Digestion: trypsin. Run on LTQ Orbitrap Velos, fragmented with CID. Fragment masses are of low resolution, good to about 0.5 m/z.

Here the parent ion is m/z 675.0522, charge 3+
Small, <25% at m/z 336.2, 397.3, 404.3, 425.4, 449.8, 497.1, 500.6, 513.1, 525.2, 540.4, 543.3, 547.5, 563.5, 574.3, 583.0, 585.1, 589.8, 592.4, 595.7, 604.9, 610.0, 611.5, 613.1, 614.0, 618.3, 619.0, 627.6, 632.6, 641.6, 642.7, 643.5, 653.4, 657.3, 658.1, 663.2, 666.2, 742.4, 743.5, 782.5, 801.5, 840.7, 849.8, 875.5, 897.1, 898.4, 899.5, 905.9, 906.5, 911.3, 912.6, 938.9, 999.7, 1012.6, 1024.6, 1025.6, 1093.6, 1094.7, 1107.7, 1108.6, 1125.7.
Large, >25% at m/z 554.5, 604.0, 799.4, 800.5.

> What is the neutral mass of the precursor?
The m/z less the proton mass (1.00728), all multiplied by 3, is 2022.135 Da.

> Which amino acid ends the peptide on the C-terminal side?
K, that is, lysine.

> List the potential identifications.
VLLVDKDGAITVGAPAVEGAK [confident]

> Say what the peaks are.
y4	404.3
y6	574.3
y8	742.4
y9	799.4
y10	898.4
y10++	449.8
y11	999.7
y13++	592.4
b4	425.4
b5	540.4
b10	1024.6
b11	1125.7
b11++	563.5
b12++	613.1
b13++	641.6
y7-H2O	653.4
b11-H2O++	554.5
b12-H2O++	604.0
b13-H2O++	632.6
y8 isotope	743.5
y9 isotope	800.5
y10 isotope	899.5
b10 isotope	1025.6